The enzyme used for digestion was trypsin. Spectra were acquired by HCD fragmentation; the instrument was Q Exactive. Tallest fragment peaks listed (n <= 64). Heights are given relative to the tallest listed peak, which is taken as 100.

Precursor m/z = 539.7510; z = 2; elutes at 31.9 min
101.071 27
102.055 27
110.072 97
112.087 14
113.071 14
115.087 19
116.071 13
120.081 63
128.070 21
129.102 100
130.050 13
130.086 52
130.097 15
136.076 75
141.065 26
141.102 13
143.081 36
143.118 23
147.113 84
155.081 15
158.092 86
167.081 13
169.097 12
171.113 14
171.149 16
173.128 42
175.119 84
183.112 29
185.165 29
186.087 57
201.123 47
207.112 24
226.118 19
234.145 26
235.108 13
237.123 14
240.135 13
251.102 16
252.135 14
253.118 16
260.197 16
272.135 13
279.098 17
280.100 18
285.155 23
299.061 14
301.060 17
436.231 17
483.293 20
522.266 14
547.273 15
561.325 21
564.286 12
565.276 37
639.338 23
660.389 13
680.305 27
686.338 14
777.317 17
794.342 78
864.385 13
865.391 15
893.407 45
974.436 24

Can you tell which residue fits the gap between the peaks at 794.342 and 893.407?
Here the gap is 99.065, a match for valine (V) with its residue mass of 99.068.

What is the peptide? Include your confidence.
NAVNDEFNR (confident)

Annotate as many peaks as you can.
158.09: a2; 175.12: y1; 794.34: y6; 120.08: imm. F; 186.09: b2; 893.41: y7; 565.28: y4; 102.06: imm. E; 680.31: y5; 285.16: b3; 436.23: y3; 777.32: y6-NH3; 112.09: imm. R-NH3; 272.14: y2-NH3